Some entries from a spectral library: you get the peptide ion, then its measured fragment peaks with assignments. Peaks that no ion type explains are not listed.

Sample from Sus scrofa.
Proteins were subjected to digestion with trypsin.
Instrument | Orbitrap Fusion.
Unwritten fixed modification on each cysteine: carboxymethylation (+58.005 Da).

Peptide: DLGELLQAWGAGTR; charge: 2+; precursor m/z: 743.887
201.12		37 = a2
286.14		14 = b3
300.16		27 = internal-LGE
415.19		37 = b4
461.25		48 = y5
528.27		25 = b5
641.35		16 = b6
647.33		53 = y6
718.37		74 = y7
829.40		11 = y8-NH3
846.43		100 = y8
959.51		91 = y9
1072.60		44 = y10
1258.67		14 = y12
Estimated confidence: 0.99

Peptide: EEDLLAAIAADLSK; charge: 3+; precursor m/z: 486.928
130.09		2 = y1-NH3
143.08		2 = internal-AA
147.11		3 = y1
157.13		12 = internal-LA-CO
185.13		5 = internal-LA
201.12		6 = internal-LS
216.13		4 = y2-H2O
227.17		2 = internal-LL
234.14		14 = y2
241.08		3 = b2-H2O
256.17		3 = internal-LAA
258.11		9 = internal-AAD
259.09		2 = b2
298.21		2 = internal-LLA
342.20		4 = internal-DLL
347.23		11 = y3
356.11		8 = b3-H2O
358.16		3 = internal-EDL
359.21		5 = y7^2+
371.19		7 = internal-IAAD
374.12		6 = b3
462.26		15 = y4
469.19		17 = b4-H2O
471.25		3 = internal-EDLL
533.29		44 = y5
582.28		15 = b5-H2O
586.32		3 = y6-H2O
600.29		7 = b5
604.33		100 = y6
653.32		12 = b6-H2O
671.33		15 = b6
714.37		4 = a7
717.41		25 = y7
724.35		8 = b7-H2O
742.36		18 = b7
788.45		12 = y8
859.49		5 = y9
Estimated confidence: 0.99

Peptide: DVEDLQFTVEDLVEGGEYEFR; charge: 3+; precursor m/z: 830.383
169.06		4 = internal-EG-H2O
175.12		3 = y1
187.07		3 = internal-EG
187.11		26 = a2
201.12		8 = internal-TV
215.10		15 = b2
227.07		4 = internal-ED-H2O
229.12		8 = internal-VE
245.08		4 = internal-ED
322.19		16 = y2
344.15		12 = b3
358.16		4 = internal-EDL
451.23		11 = y3
457.23		5 = internal-VEDL
459.17		18 = b4
486.22		4 = internal-EDLQ
544.26		8 = a5
572.26		15 = b5
614.30		19 = y4
700.32		9 = b6
743.34		10 = y5
800.36		35 = y6
847.38		15 = b7
857.38		94 = y7
948.42		10 = b8
968.41		11 = y8-H2O
986.42		100 = y8
1029.49		15 = b9-H2O
1085.49		32 = y9
1176.54		4 = b10
1291.57		16 = b11
1313.60		5 = y11
1404.65		5 = b12
Estimated confidence: 0.99